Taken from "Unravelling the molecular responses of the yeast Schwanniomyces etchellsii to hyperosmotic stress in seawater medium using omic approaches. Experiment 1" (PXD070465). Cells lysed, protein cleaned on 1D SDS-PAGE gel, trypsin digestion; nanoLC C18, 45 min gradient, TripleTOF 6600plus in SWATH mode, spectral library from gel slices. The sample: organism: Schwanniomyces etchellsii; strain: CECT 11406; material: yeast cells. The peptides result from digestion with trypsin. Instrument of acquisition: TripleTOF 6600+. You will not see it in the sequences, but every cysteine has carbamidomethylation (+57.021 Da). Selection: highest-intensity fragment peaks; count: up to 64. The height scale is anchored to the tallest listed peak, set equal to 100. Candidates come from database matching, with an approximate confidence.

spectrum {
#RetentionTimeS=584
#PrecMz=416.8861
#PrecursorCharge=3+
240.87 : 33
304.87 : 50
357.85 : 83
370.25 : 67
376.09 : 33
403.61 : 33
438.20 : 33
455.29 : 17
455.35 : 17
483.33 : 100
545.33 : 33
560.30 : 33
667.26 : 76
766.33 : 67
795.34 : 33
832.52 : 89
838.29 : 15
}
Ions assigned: y5 (667.26); y6 (766.33); b4 (370.25); b5 (483.33)
Sequences that fit:
  KAAVIVDNMCK, 90%
Chemical formula: C52H93N15O16S2; Precursor mass error: -0.1 ppm; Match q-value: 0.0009; Precursor neutral mass: 1247.636 Da; Order not shown by the fragments: K1-V4, D7-K11